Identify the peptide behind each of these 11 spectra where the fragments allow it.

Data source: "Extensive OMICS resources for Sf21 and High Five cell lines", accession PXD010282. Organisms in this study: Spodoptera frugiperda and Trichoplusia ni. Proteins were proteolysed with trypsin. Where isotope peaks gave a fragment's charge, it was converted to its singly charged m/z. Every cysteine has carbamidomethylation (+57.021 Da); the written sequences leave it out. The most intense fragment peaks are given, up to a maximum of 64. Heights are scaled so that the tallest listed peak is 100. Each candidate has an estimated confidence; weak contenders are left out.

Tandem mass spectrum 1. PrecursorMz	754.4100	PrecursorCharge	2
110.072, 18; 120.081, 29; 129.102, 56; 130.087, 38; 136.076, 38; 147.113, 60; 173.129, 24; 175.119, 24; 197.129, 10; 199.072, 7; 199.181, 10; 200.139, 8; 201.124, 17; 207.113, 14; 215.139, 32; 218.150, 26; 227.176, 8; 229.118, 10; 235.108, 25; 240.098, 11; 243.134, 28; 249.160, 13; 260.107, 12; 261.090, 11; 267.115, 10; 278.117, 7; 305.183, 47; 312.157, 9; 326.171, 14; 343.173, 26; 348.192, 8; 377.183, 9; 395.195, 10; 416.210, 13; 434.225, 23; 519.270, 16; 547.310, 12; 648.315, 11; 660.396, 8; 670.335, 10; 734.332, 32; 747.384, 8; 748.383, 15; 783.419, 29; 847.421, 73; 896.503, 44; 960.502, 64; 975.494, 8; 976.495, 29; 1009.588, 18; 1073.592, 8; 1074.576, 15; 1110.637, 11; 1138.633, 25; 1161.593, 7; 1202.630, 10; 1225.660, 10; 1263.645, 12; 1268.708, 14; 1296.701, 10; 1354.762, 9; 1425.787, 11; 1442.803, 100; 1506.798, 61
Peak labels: y1+ +K = 147.11, y2+ +A = 218.15, y3+ +S = 305.18, y4+ +E = 434.23, y5+ +I = 547.31, y6+ +L = 660.40, b3+ +RAD = 343.17, b6+ +MM[+15.9949]L = 734.33, b7+ +I = 847.42, b8+ +L = 960.50, b9+ +I = 1073.59, b10+ +E = 1202.63, y1-H2O+ = 129.10, y1-NH3+ = 130.09, y2-H2O+ = 200.14, y2-NH3+ = 201.12, y4-H2O+ = 416.21, b6-CH4SO+ = 670.34, b7-CH4SO+ = 783.42, b8-CH4SO+ = 896.50, b9-CH4SO+ = 1009.59, b10-CH4SO+ = 1138.63, b11-CH4SO+ = 1225.66, b12-CH4SO+ = 1296.70, precursor+ = 1506.80
Sequence: RADMM[+15.9949]LILIESAK via the M+1 peak, low / RADM[+15.9949]MLILIESAK via the M+1 peak, very low
Measured neutral mass: 1506.805 Da (M+1 peak)

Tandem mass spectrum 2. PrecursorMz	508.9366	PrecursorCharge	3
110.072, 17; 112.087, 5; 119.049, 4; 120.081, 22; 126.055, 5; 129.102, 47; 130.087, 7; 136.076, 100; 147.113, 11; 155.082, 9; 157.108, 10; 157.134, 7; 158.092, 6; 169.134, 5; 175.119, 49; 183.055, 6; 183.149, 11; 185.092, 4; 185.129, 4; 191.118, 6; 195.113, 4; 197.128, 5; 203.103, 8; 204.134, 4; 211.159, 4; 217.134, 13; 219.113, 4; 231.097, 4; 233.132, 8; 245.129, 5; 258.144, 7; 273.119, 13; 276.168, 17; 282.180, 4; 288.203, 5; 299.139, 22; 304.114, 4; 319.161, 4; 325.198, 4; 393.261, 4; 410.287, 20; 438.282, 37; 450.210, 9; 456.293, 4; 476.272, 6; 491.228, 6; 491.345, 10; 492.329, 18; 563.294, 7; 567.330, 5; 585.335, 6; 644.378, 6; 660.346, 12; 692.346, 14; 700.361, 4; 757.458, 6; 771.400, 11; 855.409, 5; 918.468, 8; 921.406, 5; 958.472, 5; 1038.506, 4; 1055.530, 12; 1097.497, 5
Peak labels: y1+ +R = 175.12, y3+ +GW[+31.9898] = 450.21, y4+ +I = 563.29, y5+ +P = 660.35, y8+ +PNS = 958.47, y9+ +P = 1055.53, b2+ +FK = 276.17, b5+ +PPP = 567.33, y1-H2O+ = 157.11, y1-NH3+ = 158.09, y9-NH3+ = 1038.51, Imm-R-NH3 = 112.09, Imm-F = 120.08
Sequence: FKPPPPNSPIGW[+31.9898]R, fairly high
Chemical formula: C72H105N19O18 | Precursor error: -0.3 ppm | Backbone bonds with an ion: 7 of 12 | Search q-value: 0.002 | Measured neutral mass: 1523.788 Da

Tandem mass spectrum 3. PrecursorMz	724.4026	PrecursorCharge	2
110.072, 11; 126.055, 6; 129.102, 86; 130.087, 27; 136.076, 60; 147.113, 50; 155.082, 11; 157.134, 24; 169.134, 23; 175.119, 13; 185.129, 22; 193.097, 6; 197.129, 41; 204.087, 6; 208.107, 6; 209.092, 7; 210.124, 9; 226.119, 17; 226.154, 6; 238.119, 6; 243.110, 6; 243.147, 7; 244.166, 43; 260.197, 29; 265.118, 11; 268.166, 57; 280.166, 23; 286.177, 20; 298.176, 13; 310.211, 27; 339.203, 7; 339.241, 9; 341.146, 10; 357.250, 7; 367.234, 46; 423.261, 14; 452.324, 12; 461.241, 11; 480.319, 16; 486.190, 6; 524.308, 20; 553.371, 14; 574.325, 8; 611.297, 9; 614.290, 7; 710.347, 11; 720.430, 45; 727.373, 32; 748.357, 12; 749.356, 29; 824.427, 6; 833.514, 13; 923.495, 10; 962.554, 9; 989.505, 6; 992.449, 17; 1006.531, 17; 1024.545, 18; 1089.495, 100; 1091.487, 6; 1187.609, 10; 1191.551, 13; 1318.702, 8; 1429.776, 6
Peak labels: y1+ +K = 147.11, y2+ +L = 260.20, y3+ +Y = 423.26, y4+ +T = 524.31, y6+ +PV = 720.43, y7+ +L = 833.51, y8+ +E = 962.55, y11+ +NNQ = 1318.70, b2+ +KN = 243.15, b5+ +NQE = 614.29, b6+ +L = 727.37, b7+ +P = 824.43, b8+ +V = 923.50, b9+ +T = 1024.55, b10+ +Y = 1187.61, y1-H2O+ = 129.10, y1-NH3+ = 130.09, b2-NH3+ = 226.12, b6-NH3+ = 710.35, b9-H2O+ = 1006.53, int. PVT-H2O = 280.17, int. PVT = 298.18, int. LPV = 310.21, int. PVTY = 461.24, int. PVTYL = 574.33, Imm-Y = 136.08
Sequence: KNNQELPVTYLK via the M+1 peak, high
Chemical formula: C65H107N17O20 | Backbone bonds with an ion: 10 of 11 | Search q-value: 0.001 | Measured neutral mass: 1446.791 Da (M+1 peak)

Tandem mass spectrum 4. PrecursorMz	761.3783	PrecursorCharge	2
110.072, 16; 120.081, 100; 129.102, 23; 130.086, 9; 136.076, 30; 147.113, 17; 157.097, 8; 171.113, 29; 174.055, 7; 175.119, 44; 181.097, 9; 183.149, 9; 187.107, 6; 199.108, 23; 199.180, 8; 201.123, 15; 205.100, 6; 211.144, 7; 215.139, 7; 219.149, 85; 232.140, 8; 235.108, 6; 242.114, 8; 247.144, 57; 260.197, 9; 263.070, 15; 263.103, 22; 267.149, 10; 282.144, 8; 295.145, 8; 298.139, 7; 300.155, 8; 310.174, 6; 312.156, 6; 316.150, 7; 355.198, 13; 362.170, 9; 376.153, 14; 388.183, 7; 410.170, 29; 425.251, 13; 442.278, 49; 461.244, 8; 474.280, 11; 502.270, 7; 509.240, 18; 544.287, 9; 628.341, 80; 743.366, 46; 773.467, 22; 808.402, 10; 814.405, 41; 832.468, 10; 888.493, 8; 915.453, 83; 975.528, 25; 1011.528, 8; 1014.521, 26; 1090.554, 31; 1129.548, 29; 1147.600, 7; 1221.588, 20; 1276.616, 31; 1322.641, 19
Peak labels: y1+ +R = 175.12, y3+ +LW = 474.28, y6+ +SLV = 773.47, y7+ +D = 888.49, y8+ +S = 975.53, y9+ +D = 1090.55, y10+ +M = 1221.59, y11+ +T = 1322.64, b2+ +TP = 199.11, b3+ +T = 300.16, b2-H2O+ = 181.10, b3-H2O+ = 282.14, a2+ = 171.11
Sequence: TPTMDSDSLVLWR via the M+1 peak, high
Chemical formula: C66H105N17O22S | Backbone bonds with an ion: 8 of 12 | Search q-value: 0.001 | Measured neutral mass: 1520.742 Da (M+1 peak)

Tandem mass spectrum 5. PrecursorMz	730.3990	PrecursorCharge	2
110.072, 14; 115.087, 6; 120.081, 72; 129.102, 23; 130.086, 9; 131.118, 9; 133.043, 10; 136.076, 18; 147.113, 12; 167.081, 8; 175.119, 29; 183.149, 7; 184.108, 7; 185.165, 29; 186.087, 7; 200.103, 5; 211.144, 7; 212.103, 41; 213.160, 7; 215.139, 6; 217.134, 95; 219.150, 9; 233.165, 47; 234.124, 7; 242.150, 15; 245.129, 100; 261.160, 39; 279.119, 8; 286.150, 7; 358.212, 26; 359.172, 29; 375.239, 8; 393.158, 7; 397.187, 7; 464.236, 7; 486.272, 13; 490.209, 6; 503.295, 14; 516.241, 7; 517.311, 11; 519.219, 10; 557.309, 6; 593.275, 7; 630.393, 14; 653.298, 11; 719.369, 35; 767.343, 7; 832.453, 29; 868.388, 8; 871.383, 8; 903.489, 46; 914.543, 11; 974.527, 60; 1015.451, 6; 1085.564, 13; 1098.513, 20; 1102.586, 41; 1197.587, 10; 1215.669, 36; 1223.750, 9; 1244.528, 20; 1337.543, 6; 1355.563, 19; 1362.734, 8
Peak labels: y1+ +R = 175.12, y4+ +TVQ = 503.30, y6+ +SE = 719.37, y7+ +I = 832.45, y8+ +A = 903.49, y9+ +A = 974.53, y10+ +Q = 1102.59, y11+ +L = 1215.67, y12+ +F = 1362.73, b2+ +PF = 245.13, b3+ +L = 358.21, b4+ +Q = 486.27, b5+ +A = 557.31, y2-NH3+ = 286.15, y10-NH3+ = 1085.56, a2+ = 217.13, int. QA = 200.10, int. FL-CO = 233.17, int. LQ = 242.15, int. FL = 261.16, Imm-F = 120.08
Sequence: PFLQAAISETVQR, high
Chemical formula: C65H106N18O20 | Precursor error: +0.3 ppm | Backbone bonds with an ion: 9 of 12 | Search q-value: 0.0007 | Measured neutral mass: 1458.783 Da

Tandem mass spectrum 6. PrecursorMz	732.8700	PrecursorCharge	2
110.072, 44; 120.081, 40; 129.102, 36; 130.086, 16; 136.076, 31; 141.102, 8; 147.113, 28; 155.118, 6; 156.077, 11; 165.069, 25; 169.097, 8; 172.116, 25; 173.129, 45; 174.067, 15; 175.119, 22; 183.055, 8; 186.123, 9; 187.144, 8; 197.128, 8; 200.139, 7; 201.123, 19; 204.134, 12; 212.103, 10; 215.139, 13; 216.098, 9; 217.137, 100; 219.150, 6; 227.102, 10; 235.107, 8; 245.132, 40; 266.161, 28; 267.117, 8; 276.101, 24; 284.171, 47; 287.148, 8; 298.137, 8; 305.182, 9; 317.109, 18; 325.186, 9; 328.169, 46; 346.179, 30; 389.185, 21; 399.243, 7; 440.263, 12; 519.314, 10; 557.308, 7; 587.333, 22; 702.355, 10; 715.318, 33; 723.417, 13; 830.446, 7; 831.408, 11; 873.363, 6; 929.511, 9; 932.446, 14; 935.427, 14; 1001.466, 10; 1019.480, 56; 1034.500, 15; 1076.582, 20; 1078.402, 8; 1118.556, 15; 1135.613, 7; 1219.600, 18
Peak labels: y1+ +K = 147.11, y2+ +H = 284.17, y4+ +GV = 440.26, y5+ +F = 587.33, y6+ +D = 702.36, y7+ +E = 831.41, y8+ +T = 932.45, y9+ +S = 1019.48, y10+ +V = 1118.56, y11+ +T = 1219.60, b2+ +ML = 245.13, b3+ +T = 346.18, y1-H2O+ = 129.10, y1-NH3+ = 130.09, y2-H2O+ = 266.16, y9-H2O+ = 1001.47, b3-H2O+ = 328.17, a2+ = 217.14, int. TV-CO = 173.13, int. LT-CO = 187.14, int. LT-H2O = 197.13, int. TV = 201.12, int. LT = 215.14, Imm-H = 110.07, Imm-F = 120.08
Sequence: MLTVSTEDFGVHK via the M+1 peak, fairly high
Chemical formula: C64H102N16O21S | Backbone bonds with an ion: 10 of 12 | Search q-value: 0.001 | Measured neutral mass: 1463.725 Da (M+1 peak)

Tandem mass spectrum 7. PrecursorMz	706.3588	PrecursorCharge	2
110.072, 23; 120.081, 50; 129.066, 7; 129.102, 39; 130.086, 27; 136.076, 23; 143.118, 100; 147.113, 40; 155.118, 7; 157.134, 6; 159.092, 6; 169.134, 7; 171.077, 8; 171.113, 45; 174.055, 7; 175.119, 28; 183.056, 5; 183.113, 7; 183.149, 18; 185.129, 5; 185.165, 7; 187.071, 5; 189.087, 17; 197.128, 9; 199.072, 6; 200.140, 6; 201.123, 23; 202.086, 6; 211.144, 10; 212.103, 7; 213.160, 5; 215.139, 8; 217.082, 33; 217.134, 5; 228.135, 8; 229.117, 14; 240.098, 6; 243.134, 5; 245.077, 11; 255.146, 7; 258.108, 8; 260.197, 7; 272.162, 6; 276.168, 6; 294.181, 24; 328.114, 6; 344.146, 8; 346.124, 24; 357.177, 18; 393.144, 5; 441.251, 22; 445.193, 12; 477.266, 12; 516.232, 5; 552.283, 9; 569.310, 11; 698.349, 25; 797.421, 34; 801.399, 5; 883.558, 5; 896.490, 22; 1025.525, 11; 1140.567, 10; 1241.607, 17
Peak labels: y1+ +K = 147.11, y2+ +F = 294.18, y3+ +F = 441.25, y4+ +Q = 569.31, y5+ +E = 698.35, y6+ +V = 797.42, y7+ +V = 896.49, y8+ +E = 1025.53, y9+ +D = 1140.57, y10+ +T = 1241.61, b2+ +AV = 171.11, b3+ +T = 272.16, b5+ +DE = 516.23, y1-H2O+ = 129.10, y1-NH3+ = 130.09, y4-NH3+ = 552.28, a2+ = 143.12, int. VT-H2O = 183.11, int. TD-CO = 189.09, int. TD-H2O = 199.07, int. VT = 201.12, int. TD = 217.08, int. EV = 229.12, int. EQ-H2O = 240.10, int. DE = 245.08, int. EQ = 258.11, int. TDE-H2O = 328.11, int. DEV = 344.15, int. TDE = 346.12, int. VEQ = 357.18, int. VTDE = 445.19, Imm-F = 120.08
Sequence: AVTDEVVEQFFK, high
Chemical formula: C65H98N14O21 | Precursor error: -0.0 ppm | Backbone bonds with an ion: 10 of 11 | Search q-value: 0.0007 | Measured neutral mass: 1410.703 Da | Termini: one end was not made by the enzyme

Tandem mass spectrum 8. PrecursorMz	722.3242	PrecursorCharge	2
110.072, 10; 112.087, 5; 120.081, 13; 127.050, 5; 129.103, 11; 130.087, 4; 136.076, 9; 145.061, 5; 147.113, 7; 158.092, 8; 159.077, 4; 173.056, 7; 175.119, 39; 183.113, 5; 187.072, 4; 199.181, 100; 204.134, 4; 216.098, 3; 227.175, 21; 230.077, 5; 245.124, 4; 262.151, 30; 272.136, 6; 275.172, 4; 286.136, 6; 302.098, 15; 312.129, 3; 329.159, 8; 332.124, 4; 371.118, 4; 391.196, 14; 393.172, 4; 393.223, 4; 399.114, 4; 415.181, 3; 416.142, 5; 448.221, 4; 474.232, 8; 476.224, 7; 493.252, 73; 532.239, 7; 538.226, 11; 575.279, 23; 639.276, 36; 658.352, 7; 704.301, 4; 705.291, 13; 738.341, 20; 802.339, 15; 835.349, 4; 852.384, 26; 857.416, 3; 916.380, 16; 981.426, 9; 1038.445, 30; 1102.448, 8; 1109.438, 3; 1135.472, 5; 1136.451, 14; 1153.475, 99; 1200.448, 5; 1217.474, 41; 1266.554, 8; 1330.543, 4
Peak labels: y1+ +R = 175.12, y2+ +S = 262.15, y3+ +E = 391.20, y4+ +M[+15.9949] = 538.23, y5+ +T = 639.28, y6+ +Y = 802.34, y7+ +N = 916.38, y9+ +GE = 1102.45, y10+ +N[+0.9840] = 1217.47, b2+ +IL = 227.18, y1-NH3+ = 158.09, y2-NH3+ = 245.12, y4-CH4SO+ = 474.23, y5-CH4SO+ = 575.28, y6-CH4SO+ = 738.34, y7-CH4SO+ = 852.38, y8-CH4SO+ = 981.43, y9-CH4SO+ = 1038.45, y10-CH4SO+ = 1153.48, y10-NH3+ = 1200.45, y11-CH4SO+ = 1266.55, a2+ = 199.18, int. N[+0.9840]G-CO = 145.06, int. GE-CO = 159.08, int. N[+0.9840]G = 173.06, int. GE = 187.07, int. N[+0.9840]GE = 302.10, int. LN[+0.9840]GE = 415.18, int. N[+0.9840]GEN = 416.14, Imm-R-NH3 = 112.09, Imm-Y = 136.08
Sequence: ILN[+0.9840]GENYTM[+15.9949]ESR, high
Chemical formula: C59H94N16O24S | Precursor error: -0.6 ppm | Backbone bonds with an ion: 9 of 11 | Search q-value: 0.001 | Measured neutral mass: 1442.634 Da

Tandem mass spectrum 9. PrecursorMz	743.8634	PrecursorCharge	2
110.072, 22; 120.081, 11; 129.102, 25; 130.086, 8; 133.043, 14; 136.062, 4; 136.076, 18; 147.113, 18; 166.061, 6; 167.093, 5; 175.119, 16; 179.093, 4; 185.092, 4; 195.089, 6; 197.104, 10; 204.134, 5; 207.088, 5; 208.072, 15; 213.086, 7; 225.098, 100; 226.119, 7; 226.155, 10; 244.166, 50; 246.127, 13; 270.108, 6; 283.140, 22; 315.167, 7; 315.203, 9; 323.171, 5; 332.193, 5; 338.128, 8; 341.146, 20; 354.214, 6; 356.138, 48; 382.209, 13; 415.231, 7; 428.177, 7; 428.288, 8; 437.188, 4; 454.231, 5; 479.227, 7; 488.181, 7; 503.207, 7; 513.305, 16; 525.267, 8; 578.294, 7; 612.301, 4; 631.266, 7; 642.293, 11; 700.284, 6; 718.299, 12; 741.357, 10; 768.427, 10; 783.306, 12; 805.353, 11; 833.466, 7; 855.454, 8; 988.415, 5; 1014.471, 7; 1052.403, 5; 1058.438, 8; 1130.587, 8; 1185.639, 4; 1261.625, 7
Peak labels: y1+ +K = 147.11, y2+ +P = 244.17, y3+ +A = 315.20, y4+ +L = 428.29, y7+ +PQD = 768.43, y8+ +S = 855.45, y10+ +FQ = 1130.59, y11+ +M = 1261.63, b2+ +SH = 225.10, b3+ +M = 356.14, b4+ +F = 503.21, b5+ +Q = 631.27, b6+ +S = 718.30, b9+ +PQD = 1058.44, y1-H2O+ = 129.10, y1-NH3+ = 130.09, y2-H2O+ = 226.16, b2-H2O+ = 207.09, b3-H2O+ = 338.13, b6-H2O+ = 700.28, a2+ = 197.10, int. SP = 185.09, int. PQ = 226.12, int. PQD = 341.15, int. SPQD = 428.18, int. PQDL = 454.23, int. PQDLA = 525.27, Imm-H = 110.07, Imm-F = 120.08
Sequence: SHMFQSPQDLAPK via the M+1 peak, high
Chemical formula: C65H100N18O20S | Backbone bonds with an ion: 9 of 12 | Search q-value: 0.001 | Taxon: Spodoptera frugiperda | Measured neutral mass: 1485.712 Da (M+1 peak)

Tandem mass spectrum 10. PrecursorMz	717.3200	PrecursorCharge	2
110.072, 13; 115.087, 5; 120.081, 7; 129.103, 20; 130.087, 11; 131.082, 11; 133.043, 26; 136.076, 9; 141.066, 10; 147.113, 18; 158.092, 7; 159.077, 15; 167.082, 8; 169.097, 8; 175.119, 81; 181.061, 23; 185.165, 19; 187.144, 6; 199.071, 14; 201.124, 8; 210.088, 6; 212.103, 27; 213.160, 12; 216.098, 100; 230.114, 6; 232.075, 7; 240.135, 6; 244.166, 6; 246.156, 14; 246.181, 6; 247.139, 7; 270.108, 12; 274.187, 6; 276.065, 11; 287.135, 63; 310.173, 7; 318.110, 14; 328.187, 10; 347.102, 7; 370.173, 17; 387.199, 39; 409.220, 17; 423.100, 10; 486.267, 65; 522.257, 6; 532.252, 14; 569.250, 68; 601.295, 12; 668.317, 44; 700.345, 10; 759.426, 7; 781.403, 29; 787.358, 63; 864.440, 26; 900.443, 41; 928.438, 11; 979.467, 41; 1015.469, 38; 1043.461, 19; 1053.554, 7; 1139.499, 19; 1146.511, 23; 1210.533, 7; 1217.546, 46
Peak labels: y1+ +R = 175.12, y3+ +PD = 387.20, y4+ +V = 486.27, y5+ +D = 601.30, y7+ +GE = 787.36, y8+ +I = 900.44, y9+ +D = 1015.47, y10+ +M = 1146.51, y11+ +A = 1217.55, b2+ +SQ = 216.10, b3+ +A = 287.14, y1-NH3+ = 158.09, y3-NH3+ = 370.17, b2-NH3+ = 199.07, b3-NH3+ = 270.11, int. AMD = 318.11
Sequence: SQAMDIGEDVPDR via the M+1 peak, fairly high
Chemical formula: C57H93N17O24S | Backbone bonds with an ion: 9 of 12 | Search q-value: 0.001 | Measured neutral mass: 1432.625 Da (M+1 peak)

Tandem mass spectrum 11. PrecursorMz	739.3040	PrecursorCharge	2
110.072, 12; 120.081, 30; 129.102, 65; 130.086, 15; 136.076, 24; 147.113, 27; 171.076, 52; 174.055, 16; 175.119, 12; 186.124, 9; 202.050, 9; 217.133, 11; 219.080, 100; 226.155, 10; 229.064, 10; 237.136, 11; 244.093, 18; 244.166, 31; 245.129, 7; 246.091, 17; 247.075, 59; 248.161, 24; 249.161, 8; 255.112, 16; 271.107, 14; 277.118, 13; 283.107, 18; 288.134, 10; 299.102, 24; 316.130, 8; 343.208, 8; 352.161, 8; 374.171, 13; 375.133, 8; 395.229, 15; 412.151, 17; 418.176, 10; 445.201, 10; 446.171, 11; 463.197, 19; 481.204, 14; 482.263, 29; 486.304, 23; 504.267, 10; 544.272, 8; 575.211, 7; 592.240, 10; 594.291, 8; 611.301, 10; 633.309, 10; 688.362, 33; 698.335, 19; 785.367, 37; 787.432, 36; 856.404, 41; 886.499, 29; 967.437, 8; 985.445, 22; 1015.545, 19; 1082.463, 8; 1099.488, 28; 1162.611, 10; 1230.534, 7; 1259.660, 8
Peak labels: y1+ +K = 147.11, y2+ +T = 248.16, y3+ +F = 395.23, y4+ +S = 482.26, y5+ +E = 611.30, y6+ +S = 698.34, y7+ +S = 785.37, y8+ +A = 856.40, y9+ +E = 985.45, y10+ +N = 1099.49, y11+ +M = 1230.53, b2+ +DM = 247.08, y1-H2O+ = 129.10, y1-NH3+ = 130.09, y9-H2O+ = 967.44, y10-NH3+ = 1082.46, b2-H2O+ = 229.06, a2+ = 219.08, int. MNE = 375.13, int. MNEA = 446.17, Imm-F = 120.08
Sequence: DMMNEASSESFTK via the M+1 peak, high
Chemical formula: C59H93N15O25S2 | Backbone bonds with an ion: 11 of 12 | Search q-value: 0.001 | Measured neutral mass: 1476.593 Da (M+1 peak)